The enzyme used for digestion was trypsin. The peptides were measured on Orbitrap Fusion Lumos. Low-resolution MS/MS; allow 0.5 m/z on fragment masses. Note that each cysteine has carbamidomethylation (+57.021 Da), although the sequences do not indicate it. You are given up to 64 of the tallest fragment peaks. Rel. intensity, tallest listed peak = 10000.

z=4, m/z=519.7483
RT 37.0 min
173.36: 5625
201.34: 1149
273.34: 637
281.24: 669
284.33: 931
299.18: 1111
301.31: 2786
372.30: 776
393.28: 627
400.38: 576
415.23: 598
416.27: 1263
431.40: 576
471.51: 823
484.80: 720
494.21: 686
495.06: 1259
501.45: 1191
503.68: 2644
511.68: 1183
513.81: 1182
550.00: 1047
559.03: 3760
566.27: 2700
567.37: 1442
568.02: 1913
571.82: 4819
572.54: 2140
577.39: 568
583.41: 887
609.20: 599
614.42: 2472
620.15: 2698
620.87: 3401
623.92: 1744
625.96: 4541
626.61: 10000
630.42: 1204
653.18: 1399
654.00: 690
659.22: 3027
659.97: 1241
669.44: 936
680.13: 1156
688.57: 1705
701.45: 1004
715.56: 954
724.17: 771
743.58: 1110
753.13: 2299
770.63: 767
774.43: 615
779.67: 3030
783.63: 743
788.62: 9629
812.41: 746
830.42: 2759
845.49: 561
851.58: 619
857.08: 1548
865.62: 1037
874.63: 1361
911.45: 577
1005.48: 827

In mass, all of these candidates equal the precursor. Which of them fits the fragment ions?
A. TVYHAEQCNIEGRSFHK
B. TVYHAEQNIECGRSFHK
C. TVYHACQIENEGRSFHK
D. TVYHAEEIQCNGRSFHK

Pick D, TVYHAEEIQCNGRSFHK. Matched b and y fragment ions: 20 for A, 19 for B, 15 for C and 23 for D.

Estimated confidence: almost certain
Explained peaks:
284.33 y2
431.40 y3
845.49 y7
1005.48 y8
503.68 y8²⁺
623.92 y10²⁺
688.57 y11²⁺
753.13 y12²⁺
788.62 y13²⁺
857.08 y14²⁺
571.82 y14³⁺
625.96 y15³⁺
659.22 y16³⁺
201.34 b2
701.45 b6
830.42 b7
812.41 b7-H2O
173.36 a2
779.67 b13²⁺ or y13-H2O²⁺